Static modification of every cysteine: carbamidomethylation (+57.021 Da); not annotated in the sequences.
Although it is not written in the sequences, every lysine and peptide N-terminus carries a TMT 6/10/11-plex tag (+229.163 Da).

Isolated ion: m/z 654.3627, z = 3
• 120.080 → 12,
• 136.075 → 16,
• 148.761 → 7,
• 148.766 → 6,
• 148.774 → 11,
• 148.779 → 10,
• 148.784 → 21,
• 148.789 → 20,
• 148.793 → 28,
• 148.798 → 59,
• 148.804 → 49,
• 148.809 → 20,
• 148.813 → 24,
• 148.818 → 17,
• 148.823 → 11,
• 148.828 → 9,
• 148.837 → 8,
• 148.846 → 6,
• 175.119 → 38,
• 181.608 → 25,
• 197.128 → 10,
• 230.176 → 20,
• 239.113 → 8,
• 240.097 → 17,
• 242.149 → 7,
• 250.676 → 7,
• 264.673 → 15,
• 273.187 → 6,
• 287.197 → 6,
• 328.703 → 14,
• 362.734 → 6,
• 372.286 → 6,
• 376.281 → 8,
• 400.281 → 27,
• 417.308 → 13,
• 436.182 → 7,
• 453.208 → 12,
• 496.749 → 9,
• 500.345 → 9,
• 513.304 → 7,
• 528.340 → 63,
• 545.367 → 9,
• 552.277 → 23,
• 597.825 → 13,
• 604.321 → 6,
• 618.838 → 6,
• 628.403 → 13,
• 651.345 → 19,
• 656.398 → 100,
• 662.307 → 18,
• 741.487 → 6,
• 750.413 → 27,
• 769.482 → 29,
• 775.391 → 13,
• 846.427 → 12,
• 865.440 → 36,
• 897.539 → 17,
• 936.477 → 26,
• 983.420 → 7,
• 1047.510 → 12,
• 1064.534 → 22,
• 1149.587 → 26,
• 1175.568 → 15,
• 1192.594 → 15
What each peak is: 136.075 is imm(Y) | 175.119 is y1 | 242.149 is LQ internal | 436.182 is y3-NH3 | 453.208 is y3 | 552.277 is y4 | 651.345 is y5 | 656.398 is b4 | 750.413 is y6 | 769.482 is b5 | 865.440 is y7 | 897.539 is b6 | 936.477 is y8 | 1047.510 is y9-NH3 | 1064.534 is y9 | 1175.568 is y10-NH3 | 1192.594 is y10
Leading candidate: GLQQIQQADVVVYDR
Assignment confidence: 0.99
Mods: only the fixed ones
Precursor mass error: +4.2 ppm
Bond coverage: 10 of 14
Protein: Siroheme synthase (cysG, P0AEA9)
Residues: 235-249
Taxon: Escherichia coli
Stretches of unproven order: G1-Q4, Y13-D14

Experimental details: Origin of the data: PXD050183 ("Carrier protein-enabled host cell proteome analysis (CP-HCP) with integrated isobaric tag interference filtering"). Sample from Escherichia coli. DH5-alpha E. coli grown in LB, lysed, trypsin-digested, TMT-labelled and multiplexed with varying carrier proteome and BSA; analysed on Orbitrap Fusion by data-dependent MS2 or SPS-MS3 with real-time search. Conditions of this sample: strain: DH5-alpha; material: cell lysate digest; medium: LB broth. enzyme=trypsin. Fragmentation: HCD; instrument: Orbitrap Fusion.